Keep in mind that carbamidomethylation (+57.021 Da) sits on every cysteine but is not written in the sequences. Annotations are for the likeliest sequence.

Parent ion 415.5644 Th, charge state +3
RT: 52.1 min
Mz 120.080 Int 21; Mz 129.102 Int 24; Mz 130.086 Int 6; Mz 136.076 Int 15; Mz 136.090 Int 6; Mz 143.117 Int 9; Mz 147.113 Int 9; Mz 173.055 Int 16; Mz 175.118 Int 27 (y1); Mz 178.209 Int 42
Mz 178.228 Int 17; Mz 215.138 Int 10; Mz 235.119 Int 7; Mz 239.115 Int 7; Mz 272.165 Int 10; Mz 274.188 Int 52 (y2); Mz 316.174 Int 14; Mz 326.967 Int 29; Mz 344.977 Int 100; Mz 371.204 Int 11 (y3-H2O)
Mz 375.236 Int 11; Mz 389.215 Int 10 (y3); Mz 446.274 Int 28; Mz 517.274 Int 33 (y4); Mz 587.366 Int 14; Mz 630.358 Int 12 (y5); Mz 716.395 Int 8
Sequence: MGAK(+114.04)LLQDVR
Match confidence: firm
Could also be: none
Mass error: +0.5 ppm; Share of listed intensity explained: 26%; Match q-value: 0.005; Organism: Homo sapiens; Neutral mass: 1243.671 Da; Residues the ladder does not order: M1-L5

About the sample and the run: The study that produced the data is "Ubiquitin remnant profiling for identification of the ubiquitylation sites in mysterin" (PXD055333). Sample origin: Homo sapiens. Conditions of this sample: strain: HEK293T; material: cells; genotype: mysterin wild type overexpression; extract: K-ε-GG ubiquitin remnant peptide enrichment. The enzyme used for digestion was trypsin. Which instrument and fragmentation? Orbitrap Fusion Lumos and HCD.